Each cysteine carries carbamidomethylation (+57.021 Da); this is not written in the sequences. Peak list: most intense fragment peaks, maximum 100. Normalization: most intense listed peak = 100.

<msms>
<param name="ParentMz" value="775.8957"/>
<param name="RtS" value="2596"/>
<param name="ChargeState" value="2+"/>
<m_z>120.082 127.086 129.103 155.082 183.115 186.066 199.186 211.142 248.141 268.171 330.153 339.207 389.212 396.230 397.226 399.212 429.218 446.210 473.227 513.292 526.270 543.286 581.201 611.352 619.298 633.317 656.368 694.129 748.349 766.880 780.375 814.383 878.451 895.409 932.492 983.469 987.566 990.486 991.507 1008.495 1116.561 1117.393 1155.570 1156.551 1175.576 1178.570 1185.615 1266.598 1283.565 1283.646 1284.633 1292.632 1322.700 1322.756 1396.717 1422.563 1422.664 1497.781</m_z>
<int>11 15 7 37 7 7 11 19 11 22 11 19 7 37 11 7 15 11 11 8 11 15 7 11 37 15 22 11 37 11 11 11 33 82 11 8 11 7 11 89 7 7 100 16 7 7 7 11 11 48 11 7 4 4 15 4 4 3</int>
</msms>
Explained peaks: 120.08 = F immonium; 127.09 = a2; 155.08 = b2; 268.17 = b3; 389.21 = y3; 396.23 = b4; 526.27 = b5-NH3; 543.29 = b5; 619.30 = y5; 633.32 = y10-H2O²⁺; 656.37 = b6; 748.35 = y6; 766.88 = parent-H2O²⁺; 895.41 = y7; 932.49 = b8; 990.49 = y8-H2O; 1008.50 = y8; 1155.57 = y9; 1266.60 = y10-NH3; 1283.65 = y10; 1396.72 = y11
Ranking:
* GPLQFLFETEVDR	99%
Molecular formula: C71H107N17O22; Theoretical neutral mass: 1549.7777 Da; Precursor mass error: -0.5 ppm; Matched intensity: 63%; Bonds covered: 8 of 12; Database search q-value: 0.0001; Protein: Actin cytoskeleton-regulatory complex protein (CEY00_Acc10345, A0A2R6R5M6)

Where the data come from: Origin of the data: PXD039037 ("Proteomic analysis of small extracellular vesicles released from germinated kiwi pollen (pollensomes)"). The sample derives from Actinidia chinensis. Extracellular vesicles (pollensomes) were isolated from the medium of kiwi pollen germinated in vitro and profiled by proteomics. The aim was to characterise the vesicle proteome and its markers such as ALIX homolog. Experimental condition: material: extracellular vesicles from pollen; treatment: germinated pollen; medium: germination medium (10% sucrose, boric acid, calcium nitrate). Cleaved with trypsin. Analysis was carried out on TripleTOF 6600.